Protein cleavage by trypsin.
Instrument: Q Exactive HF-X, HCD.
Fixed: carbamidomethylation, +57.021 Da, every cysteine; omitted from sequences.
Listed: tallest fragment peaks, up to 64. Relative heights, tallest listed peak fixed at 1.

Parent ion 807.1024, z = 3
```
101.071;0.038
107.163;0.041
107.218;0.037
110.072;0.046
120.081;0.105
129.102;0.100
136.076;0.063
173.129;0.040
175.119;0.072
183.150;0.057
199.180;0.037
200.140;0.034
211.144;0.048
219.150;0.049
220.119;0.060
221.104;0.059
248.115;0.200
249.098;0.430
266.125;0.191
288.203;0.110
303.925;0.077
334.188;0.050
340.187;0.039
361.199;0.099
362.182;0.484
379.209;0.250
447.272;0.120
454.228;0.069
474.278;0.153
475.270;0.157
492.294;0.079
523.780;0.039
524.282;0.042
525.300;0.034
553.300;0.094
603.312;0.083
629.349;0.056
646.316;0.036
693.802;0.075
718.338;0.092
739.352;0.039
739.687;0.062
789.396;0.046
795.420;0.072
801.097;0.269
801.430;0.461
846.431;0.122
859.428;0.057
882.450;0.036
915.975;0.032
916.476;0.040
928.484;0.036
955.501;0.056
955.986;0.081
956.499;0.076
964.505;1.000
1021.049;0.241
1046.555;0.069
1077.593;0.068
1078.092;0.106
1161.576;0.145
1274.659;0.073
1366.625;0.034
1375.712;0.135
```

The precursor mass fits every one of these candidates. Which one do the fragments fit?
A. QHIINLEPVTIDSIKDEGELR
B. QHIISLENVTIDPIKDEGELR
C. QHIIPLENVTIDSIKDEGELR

The answer is C, QHIIPLENVTIDSIKDEGELR. The counts of b and y ions that match are 16 for A, 11 for B and 18 for C.

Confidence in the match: 0.99
Matched peaks: 175.119 -> y1, 288.203 -> y2, 603.312 -> y5, 718.338 -> y6, 846.431 -> y7, 1046.555 -> y9, 523.780 -> y9++, 1161.576 -> y10, 1274.659 -> y11, 1375.712 -> y12, 859.428 -> y15++, 915.975 -> y16++, 964.505 -> y17++, 1021.049 -> y18++, 1077.593 -> y19++, 266.125 -> b2, 379.209 -> b3, 492.294 -> b4, 955.501 -> y17-H2O++, 955.986 -> y17-NH3++, 248.115 -> b2-H2O, 249.098 -> b2-NH3, 361.199 -> b3-H2O, 362.182 -> b3-NH3, 474.278 -> b4-H2O, 475.270 -> b4-NH3, 928.484 -> b8-NH3, 101.071 -> a1, 801.097 -> precursor-H2O+++, 801.430 -> precursor-NH3+++, 183.150 -> internal-IP-CO, 211.144 -> internal-IP, 340.187 -> internal-PLE, 454.228 -> internal-PLEN, 553.300 -> internal-PLENV, 110.072 -> imm. H, 524.282 -> y9++ isotope, 916.476 -> y16++ isotope, 1078.092 -> y19++ isotope